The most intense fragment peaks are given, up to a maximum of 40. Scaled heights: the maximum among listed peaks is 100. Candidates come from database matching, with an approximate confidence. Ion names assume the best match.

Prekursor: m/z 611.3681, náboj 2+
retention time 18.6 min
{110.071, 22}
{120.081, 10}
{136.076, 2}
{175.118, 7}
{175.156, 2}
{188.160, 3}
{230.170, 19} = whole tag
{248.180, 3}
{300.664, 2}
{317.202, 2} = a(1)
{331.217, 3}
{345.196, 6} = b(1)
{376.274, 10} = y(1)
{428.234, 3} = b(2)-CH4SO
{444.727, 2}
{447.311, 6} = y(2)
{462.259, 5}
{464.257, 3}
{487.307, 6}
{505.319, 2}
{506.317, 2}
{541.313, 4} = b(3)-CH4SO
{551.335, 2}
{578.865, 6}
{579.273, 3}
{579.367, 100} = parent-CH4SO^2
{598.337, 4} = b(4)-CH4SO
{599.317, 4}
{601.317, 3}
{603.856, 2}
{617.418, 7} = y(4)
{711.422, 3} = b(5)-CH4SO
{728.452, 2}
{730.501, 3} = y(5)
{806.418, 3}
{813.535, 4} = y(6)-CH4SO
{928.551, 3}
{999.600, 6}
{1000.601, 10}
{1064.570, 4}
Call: [+229.1629]-DM[+15.9949]IGIAK[+229.1629] (probable, 90%)
From protein: ATP-dependent RNA helicase DDX42 (DDX42, Q5F485)
Protein's organism: Gallus gallus
Residues whose order the peaks leave open: G4-I5

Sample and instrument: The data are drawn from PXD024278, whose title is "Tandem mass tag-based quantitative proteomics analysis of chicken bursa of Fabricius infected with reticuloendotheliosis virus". Biological source: Gallus gallus. Sample conditions: strain: specific-pathogen-free chicken; material: bursa of Fabricius; fraction: 5. The proteins underwent trypsin digestion. Instrument: Q Exactive Plus (fragmentation by HCD).